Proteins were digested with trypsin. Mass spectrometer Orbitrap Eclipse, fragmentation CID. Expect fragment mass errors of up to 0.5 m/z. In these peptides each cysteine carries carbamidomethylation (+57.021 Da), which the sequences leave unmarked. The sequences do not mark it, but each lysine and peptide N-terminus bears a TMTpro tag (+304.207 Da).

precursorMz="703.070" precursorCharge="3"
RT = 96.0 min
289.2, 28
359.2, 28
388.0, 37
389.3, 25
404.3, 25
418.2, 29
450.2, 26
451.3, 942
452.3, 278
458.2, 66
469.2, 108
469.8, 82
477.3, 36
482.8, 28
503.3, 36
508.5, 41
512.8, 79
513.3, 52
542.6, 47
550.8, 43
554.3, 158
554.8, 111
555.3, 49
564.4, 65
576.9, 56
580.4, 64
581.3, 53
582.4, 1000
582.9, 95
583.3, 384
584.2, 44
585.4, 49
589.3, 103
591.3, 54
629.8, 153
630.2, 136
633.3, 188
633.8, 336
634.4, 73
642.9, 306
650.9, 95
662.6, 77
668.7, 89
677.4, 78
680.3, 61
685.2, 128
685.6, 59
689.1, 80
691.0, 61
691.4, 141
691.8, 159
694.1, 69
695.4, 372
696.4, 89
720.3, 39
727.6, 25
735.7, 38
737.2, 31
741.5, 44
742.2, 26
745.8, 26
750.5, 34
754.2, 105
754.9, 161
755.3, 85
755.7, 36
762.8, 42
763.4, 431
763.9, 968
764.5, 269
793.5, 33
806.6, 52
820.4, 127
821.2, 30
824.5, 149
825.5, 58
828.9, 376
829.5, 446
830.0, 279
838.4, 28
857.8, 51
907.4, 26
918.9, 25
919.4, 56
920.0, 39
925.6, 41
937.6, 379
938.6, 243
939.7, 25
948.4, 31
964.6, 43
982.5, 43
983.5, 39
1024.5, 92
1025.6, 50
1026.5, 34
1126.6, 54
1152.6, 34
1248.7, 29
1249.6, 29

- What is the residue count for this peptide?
  The peptide is 14 residues long.

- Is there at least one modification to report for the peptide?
  No modifications to list.

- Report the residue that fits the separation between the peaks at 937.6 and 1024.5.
  The interval measures 86.9 and matches serine (S), residue mass 87.0.

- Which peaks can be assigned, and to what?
  y1 +K 451.3
y2 +M 582.4
y3 +L 695.4
y5 +TE 925.6
y6 +G 982.5
b2 +TA 477.3
b6 937.6
b7 +S 1024.5
b7^2 512.8
b12^2 763.4
b13^2 +M 828.9
y6-H2O 964.6
b8-H2O^2 554.3
b9-H2O^2 582.9
b10-H2O^2 or y9-H2O^2 633.3
b12-H2O^2 or b12-NH3^2 754.9
b13-H2O^2 or b13-NH3^2 820.4
y4 or b5 824.5
y1 isotope 452.3
y3 isotope 696.4
b6 isotope 938.6
b7 isotope 1025.6

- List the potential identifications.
  * TAFSLISTGTELMK	0.99